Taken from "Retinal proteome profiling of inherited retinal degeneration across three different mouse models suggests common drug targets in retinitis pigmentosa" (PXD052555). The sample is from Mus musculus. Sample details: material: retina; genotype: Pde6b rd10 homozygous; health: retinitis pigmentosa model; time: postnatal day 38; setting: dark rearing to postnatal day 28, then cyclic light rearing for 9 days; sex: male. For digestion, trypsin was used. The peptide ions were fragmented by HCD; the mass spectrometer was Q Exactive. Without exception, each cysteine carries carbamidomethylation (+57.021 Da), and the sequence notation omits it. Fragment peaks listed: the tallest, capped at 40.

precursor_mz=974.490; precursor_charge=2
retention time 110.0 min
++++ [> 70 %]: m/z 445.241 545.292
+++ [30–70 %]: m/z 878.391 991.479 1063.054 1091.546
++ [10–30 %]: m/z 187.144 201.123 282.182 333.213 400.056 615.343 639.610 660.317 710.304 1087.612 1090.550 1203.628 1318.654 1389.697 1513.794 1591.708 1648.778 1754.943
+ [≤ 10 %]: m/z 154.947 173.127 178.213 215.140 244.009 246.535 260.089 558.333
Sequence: TIEECEVILM[+15.9949]VGLPGSGK
Estimated confidence: highly likely, 90%
Mods: oxidation on M10 | Chemical formula: C83H142N20O29S2 | Matched intensity: 25% | Bond coverage: 5 of 17 | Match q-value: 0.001 | Protein: Heterogeneous nuclear ribonucleoprotein U-like protein 2 (Hnrnpul2, Q00PI9) | Species: Mus musculus
What each peak is: 445.241: y5, 187.144: a2, 1087.612: y11, 615.343: y7, 558.333: y6, 215.140: b2